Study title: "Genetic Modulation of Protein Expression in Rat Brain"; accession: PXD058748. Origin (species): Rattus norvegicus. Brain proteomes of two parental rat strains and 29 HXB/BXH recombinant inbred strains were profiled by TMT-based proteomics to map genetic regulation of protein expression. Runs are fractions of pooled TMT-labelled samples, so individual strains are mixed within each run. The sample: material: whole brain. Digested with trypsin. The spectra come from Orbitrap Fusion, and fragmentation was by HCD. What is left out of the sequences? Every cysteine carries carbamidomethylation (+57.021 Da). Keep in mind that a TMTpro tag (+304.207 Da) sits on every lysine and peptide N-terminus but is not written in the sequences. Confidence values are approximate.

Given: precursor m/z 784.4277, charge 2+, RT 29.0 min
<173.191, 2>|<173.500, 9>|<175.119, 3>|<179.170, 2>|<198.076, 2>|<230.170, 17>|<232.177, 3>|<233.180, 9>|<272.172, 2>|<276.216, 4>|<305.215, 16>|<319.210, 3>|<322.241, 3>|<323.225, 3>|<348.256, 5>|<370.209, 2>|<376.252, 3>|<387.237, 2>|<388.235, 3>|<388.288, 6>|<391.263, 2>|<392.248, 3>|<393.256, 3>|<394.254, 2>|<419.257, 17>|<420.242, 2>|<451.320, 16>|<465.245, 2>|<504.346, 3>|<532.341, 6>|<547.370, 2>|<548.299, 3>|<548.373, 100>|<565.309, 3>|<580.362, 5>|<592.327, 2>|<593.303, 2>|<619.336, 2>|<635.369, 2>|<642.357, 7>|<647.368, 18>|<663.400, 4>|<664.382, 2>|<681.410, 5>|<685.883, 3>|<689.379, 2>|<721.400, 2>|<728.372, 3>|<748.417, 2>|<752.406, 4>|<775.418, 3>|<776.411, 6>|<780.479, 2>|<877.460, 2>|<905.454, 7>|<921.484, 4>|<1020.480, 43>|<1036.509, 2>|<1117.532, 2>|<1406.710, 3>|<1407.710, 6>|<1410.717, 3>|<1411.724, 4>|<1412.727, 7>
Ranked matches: {"NLDEEDPK": "99%"}
Modifications: only the fixed ones
Chemical formula: C55[13C]14H112N12[15N]4O24
Monoisotopic mass: 1566.8386 Da
Precursor error: +1.4 ppm
Backbone bonds with an ion: 7 of 7
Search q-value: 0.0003
Neutral mass: 1566.841 Da
Annotated peaks: tag ion 305.215 | a1 391.263 | b1 419.257 | y1 451.320 | a2 504.346 | b2 532.341 | y2 548.373 | b3 647.368 | y3 663.400 | a4 748.417 | precursor-H2O++ 775.418 | b4 776.411 | a5 877.460 | b5 905.454 | y5 921.484 | b6 1020.480 | y6 1036.509 | b7 1117.532